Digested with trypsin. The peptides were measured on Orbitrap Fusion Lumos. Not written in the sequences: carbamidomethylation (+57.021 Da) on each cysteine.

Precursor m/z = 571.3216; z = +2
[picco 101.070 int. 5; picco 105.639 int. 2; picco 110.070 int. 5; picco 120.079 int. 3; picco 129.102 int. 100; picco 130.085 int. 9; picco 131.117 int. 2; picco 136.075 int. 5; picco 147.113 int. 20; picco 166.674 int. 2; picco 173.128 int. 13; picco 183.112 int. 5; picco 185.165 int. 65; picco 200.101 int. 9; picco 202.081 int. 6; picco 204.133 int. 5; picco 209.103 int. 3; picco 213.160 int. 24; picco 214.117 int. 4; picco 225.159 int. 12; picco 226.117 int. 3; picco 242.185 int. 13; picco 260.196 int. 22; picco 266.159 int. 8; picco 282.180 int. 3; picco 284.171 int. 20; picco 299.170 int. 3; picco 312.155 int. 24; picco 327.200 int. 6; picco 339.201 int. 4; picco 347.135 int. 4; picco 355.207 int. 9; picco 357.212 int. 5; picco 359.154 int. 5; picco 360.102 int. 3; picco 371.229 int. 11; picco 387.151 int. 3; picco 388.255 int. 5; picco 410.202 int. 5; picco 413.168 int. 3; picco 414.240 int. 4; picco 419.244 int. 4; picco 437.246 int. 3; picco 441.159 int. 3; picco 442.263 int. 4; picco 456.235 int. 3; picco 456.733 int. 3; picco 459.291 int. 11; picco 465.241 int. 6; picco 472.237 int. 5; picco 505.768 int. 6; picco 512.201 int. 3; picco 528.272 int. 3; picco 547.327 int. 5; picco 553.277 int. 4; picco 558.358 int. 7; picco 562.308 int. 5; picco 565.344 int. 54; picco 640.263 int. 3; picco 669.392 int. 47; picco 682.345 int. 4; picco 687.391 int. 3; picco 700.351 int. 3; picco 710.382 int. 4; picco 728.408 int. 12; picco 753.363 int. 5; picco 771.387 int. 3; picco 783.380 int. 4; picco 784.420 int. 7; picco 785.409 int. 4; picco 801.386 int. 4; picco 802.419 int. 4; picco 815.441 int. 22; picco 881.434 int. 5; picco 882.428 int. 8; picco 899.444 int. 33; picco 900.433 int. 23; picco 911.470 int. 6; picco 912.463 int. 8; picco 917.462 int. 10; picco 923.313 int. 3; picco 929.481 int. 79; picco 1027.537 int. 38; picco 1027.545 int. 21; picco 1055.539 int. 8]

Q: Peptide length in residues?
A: Residues: 10.

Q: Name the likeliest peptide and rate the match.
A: IVNSYPLAHK
Assignment confidence: 99%
Could also be: none close

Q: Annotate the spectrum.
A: 147.113 [y1] | 284.171 [y2] | 355.207 [y3] | 565.344 [y5] | 728.408 [y6] | 815.441 [y7] | 929.481 [y8] | 465.241 [y8++] | 213.160 [b2] | 327.200 [b3] | 129.102 [y1-H2O] | 130.085 [y1-NH3] | 266.159 [y2-H2O] | 911.470 [y8-H2O] | 912.463 [y8-NH3] | 456.235 [y8-H2O++] | 456.733 [y8-NH3++] | 505.768 [y9-H2O++] | 185.165 [a2] | 562.308 [precursor-H2O++] | 282.180 [int. PLA] | 110.070 [imm(H)] | 136.075 [imm(Y)]

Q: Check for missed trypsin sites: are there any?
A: Count: 0.